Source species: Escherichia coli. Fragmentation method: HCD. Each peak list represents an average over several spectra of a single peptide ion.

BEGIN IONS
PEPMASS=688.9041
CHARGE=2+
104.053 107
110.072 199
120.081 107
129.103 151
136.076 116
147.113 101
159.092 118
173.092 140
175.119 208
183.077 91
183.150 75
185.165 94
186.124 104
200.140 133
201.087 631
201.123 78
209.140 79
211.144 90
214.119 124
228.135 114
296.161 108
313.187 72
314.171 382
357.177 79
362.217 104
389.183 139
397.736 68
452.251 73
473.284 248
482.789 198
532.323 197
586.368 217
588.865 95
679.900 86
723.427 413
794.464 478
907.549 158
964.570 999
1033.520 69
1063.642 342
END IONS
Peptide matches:
1) EALVGLAHIAVQR [99%]
Modified residues: none
Elemental formula: C61H105N19O17
Calculated mass: 1375.7936 Da
Intensity explained: 77%
Cleavages seen: 9 of 12
Order not shown by the fragments: E1-A2, A10-Q12
Fragment annotation: [(110.072, "H immonium"), (173.092, "a2"), (175.119, "y1"), (183.077, "b2-H2O"), (200.140, "internal VQ-CO"), (201.087, "b2"), (228.135, "internal VQ"), (296.161, "b3-H2O"), (314.171, "b3"), (362.217, "y6++"), (397.736, "y7++"), (452.251, "b5-H2O"), (473.284, "y4"), (482.789, "y9++"), (532.323, "y10++"), (586.368, "y5"), (588.865, "y11++"), (679.900, "parent-H2O++"), (723.427, "y6"), (794.464, "y7"), (907.549, "y8"), (964.570, "y9"), (1063.642, "y10")]